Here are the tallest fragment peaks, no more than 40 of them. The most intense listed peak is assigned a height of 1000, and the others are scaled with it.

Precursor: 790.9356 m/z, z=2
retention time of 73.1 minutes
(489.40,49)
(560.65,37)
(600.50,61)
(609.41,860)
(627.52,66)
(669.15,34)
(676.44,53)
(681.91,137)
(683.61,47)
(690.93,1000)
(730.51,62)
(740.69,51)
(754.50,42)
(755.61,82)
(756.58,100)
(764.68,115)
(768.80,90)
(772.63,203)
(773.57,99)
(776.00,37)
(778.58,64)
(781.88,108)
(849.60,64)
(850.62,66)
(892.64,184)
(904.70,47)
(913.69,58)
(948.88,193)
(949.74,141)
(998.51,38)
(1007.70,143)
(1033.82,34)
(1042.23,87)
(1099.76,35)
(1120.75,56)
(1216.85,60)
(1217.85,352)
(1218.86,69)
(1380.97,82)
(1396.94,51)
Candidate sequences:
#1 TVYPLDK[+8.0142]ETIIDR[+10.0083] 0.99
Matched intensity: 64%; Backbone bonds with an ion: 9 of 12; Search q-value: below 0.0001; Protein match: Pyruvate dehydrogenase E1 component subunit beta (NWMN_1422, A0A0H3KGN6); Position in protein: 238-250; Neutral mass: 1579.857 Da; Order not fixed by the main ion series: T9-D12
Identified fragments: y10-H2O^2 = 600.50, y10^2 = 609.41, y5 = 627.52, y11-H2O^2 = 681.91, y11^2 = 690.93, y12^2 = 740.69, y6 = 756.58, parent-H2O^2 = 781.88, y7 = 892.64, y8 = 1007.70, y9 = 1120.75, y10 = 1217.85, y10 13C = 1218.86, y11 = 1380.97, b12 = 1396.94

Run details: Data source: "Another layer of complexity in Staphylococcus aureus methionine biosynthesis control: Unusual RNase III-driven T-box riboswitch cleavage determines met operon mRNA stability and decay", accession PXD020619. Origin (species): Staphylococcus aureus subsp. aureus str. Newman. Digested with trypsin. Spectra were acquired by CID fragmentation. Fragment tolerance: 0.5 m/z.